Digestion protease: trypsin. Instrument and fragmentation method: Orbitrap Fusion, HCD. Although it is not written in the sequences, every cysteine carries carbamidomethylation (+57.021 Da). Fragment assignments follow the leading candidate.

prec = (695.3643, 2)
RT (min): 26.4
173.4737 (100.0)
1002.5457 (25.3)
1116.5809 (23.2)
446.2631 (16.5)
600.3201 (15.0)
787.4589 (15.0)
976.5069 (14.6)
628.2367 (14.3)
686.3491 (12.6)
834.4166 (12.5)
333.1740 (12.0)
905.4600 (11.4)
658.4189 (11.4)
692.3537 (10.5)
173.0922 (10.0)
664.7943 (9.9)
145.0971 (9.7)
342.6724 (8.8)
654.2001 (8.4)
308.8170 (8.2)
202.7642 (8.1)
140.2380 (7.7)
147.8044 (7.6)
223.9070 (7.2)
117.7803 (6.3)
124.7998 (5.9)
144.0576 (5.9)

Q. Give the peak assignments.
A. 333.1740 (y3 +EGK) | 446.2631 (y4 +L) | 658.4189 (y6 +IV) | 787.4589 (y7 +E) | 1002.5457 (y9 +SQ) | 1116.5809 (y10 +N) | 173.0922 (b2 +TA) | 600.3201 (y11-H2O++) | 145.0971 (a2) | 686.3491 (precursor-H2O++)

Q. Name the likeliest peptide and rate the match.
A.
#1 TATNSQEIVLEGK (0.99)

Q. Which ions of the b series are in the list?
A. b2.

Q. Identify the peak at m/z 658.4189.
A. The ion at m/z 658.4189 is y6, corresponding to the last 6 residues (IVLEGK), charge 1+.

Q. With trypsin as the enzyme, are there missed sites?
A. There are none.

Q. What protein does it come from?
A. SYO1-like TPR repeats domain-containing protein (syo2, B6JYF9), residues 22 to 34.